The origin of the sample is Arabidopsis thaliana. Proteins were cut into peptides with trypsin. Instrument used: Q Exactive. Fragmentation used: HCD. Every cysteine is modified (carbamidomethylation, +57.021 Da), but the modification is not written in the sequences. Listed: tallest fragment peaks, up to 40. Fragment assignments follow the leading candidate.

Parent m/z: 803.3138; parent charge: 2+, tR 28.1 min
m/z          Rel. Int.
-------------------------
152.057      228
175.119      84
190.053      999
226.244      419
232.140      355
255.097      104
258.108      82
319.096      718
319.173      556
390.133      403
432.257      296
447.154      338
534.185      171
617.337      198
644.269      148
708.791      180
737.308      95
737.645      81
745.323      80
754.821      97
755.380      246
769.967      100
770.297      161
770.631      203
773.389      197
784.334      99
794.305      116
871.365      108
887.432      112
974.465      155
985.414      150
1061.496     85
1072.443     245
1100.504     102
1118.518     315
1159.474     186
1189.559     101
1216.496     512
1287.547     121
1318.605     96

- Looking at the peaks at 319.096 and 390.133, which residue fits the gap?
  The difference is 71.037, which corresponds to alanine (A), residue mass 71.037.

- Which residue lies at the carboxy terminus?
  Arginine [R].

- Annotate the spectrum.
    175.119 y1 +R
  232.140 y2 +G
  319.173 y3 +S
  432.257 y4 +L
  617.337 y6 +GQ
  784.334 y7 +S(ph)
  871.365 y8 +S
  985.414 y9 +N
  1072.443 y10 +S
  1159.474 y11 +S
  1216.496 y12 +G
  644.269 y13++ +A
  708.791 y14++ +E
  190.053 b1 +(ac)-M(ox)
  319.096 b2 +E
  390.133 b3 +A
  447.154 b4 +G
  534.185 b5 +S
  773.389 y8-H3PO4
  887.432 y9-H3PO4
  974.465 y10-H3PO4
  1061.496 y11-H3PO4
  1118.518 y12-H3PO4
  1189.559 y13-H3PO4
  1318.605 y14-H3PO4
  255.097 b2-CH4SO
  794.305 p-H2O++
  258.108 internal EAG

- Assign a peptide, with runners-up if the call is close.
  (ac)-M(ox)EAGSSNSS(ph)GQLSGR, 95%

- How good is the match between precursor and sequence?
  m/z (calc) = 803.3142; error = -0.5 ppm.

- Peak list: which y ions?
  y1, y2, y3, y4, y6, y7, y8, y9, y10, y11, y12, y13 and y14.

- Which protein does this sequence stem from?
  Guanine nucleotide-binding protein subunit gamma 2 (GG2, Q93V47), residues 1 to 15; number of other genes with the same peptide: 1.

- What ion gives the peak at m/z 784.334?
  m/z 784.334 is identified as y7, representing the last 7 residues (SGQLSGR), charge 1+.